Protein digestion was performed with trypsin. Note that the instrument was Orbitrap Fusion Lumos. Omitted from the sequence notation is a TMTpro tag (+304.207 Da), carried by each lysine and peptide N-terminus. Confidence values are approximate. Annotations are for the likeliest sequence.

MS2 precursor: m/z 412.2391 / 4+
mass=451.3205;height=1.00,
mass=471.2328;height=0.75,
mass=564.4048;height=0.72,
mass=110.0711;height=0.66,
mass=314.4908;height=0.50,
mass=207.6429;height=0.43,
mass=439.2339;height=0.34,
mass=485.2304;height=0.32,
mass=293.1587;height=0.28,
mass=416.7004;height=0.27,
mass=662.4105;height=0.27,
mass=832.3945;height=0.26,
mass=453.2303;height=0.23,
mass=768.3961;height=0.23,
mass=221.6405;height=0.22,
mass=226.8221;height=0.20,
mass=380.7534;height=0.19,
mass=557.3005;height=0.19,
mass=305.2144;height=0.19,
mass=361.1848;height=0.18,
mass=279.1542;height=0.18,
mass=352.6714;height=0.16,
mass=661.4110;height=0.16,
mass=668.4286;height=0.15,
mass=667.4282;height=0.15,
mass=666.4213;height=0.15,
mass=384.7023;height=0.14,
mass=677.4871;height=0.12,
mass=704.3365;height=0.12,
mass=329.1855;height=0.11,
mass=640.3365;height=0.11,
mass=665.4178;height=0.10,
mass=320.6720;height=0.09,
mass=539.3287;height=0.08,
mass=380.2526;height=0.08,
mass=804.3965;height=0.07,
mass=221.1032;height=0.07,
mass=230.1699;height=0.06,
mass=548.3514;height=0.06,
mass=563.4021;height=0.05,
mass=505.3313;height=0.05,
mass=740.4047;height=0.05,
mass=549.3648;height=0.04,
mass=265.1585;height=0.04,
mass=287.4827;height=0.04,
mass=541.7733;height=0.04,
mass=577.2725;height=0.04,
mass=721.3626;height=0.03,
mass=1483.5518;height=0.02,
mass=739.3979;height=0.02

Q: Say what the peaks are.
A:
- y1, 451.32
- y2, 564.40
- y3, 677.49
- b1^2, 221.64
- b2, 557.30
- b2^2, 279.15
- b3, 704.34
- b3^2, 352.67
- b4, 832.39
- b4^2, 416.70
- b5^2, 485.23
- b6^2, 541.77
- b3-CH4SO, 640.34
- b4-CH4SO, 768.40
- a4, 804.40
- imm. H, 110.07
- intact tag, 305.21

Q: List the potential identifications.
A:
1. HDM[+15.9949]QHLLK 0.99

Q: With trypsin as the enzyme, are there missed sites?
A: No.